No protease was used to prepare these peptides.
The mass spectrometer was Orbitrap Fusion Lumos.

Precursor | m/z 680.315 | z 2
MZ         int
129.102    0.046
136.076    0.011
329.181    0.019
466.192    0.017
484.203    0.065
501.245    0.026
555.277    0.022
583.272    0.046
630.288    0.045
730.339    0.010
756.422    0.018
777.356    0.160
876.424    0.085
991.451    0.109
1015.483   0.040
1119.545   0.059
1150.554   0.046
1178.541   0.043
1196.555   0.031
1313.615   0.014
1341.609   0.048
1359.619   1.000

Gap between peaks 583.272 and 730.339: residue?
The gap equals 147.067 and corresponds to phenylalanine (F), which has a residue mass of 147.068.

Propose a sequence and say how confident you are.
[-17.0265]-QEKDVFERYY
P(correct): 99%

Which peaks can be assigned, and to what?
* 136.08 = immonium Y
* 466.19 = b4-H2O
* 484.20 = b4
* 501.25 = y3
* 555.28 = a5
* 583.27 = b5
* 630.29 = y4
* 730.34 = b6
* 777.36 = y5
* 876.42 = y6
* 991.45 = y7
* 1015.48 = b8
* 1119.55 = y8
* 1150.55 = a9
* 1178.54 = b9
* 1359.62 = parent

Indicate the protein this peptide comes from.
Cullin-3 (CUL3, Q13618), residues 423 to 432.